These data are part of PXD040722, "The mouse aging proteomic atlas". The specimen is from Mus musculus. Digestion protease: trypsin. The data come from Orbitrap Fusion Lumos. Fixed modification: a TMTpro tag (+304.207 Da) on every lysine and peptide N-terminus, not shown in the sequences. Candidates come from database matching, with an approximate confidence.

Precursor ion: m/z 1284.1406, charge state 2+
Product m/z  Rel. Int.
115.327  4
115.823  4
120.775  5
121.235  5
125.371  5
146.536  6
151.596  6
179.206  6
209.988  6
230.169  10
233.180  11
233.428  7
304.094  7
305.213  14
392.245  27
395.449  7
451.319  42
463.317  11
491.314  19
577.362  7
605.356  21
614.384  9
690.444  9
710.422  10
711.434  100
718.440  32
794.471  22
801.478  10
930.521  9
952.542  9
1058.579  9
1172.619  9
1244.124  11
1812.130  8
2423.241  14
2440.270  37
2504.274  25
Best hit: SVNLM(+15.99)EQNSNNSAM(+15.99)PYK (90%)
Elemental formula: C95[13C]14H177N25[15N]4O37S2
Calculated monoisotopic mass: 2566.2653 Da
Error: +0.5 ppm
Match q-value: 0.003
Protein match: Supervillin (Svil, Q8K4L3)
Protein positions: 1381-1397
Measured neutral mass: 2566.267 Da
Fragment ions: 305.213 (whole tag), 392.245 (b_1), 451.319 (y_1), 463.317 (a_2), 491.314 (b_2), 577.362 (a_3), 605.356 (b_3), 614.384 (y_2), 690.444 (a_4), 711.434 (y_3), 718.440 (b_4), 794.471 (y_4-CH4SO), 801.478 (b_5-CH4SO), 930.521 (b_6-CH4SO), 952.542 (y_6-CH4SO), 1058.579 (b_7-CH4SO), 1172.619 (b_8-CH4SO)